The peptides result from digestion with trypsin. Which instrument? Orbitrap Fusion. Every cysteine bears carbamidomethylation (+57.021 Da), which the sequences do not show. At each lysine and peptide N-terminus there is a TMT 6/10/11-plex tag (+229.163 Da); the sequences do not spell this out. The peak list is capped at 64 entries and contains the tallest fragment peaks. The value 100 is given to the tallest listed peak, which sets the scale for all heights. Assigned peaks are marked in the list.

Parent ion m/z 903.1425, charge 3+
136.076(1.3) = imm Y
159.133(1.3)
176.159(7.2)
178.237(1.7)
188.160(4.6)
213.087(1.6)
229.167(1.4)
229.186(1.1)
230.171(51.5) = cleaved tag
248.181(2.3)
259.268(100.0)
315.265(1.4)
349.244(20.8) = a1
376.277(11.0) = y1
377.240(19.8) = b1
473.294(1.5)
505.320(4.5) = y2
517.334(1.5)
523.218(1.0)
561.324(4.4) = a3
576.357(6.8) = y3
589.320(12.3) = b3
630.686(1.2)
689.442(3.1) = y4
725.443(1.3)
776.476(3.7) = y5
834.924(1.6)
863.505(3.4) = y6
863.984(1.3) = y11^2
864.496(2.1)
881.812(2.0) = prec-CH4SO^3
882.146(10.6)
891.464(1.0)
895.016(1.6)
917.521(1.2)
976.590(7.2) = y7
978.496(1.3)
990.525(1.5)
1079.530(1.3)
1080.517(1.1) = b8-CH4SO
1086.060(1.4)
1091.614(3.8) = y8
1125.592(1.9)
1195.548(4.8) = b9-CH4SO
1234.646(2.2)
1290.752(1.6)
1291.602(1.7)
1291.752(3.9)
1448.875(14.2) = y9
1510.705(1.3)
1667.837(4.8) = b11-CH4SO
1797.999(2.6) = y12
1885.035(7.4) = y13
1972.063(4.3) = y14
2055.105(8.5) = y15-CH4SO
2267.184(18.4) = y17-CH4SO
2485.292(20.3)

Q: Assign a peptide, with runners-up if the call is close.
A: FPDM(ox)SSAYDKDLSSLAEK
Reliability: near certain, 99%

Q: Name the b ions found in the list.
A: b1 and b3.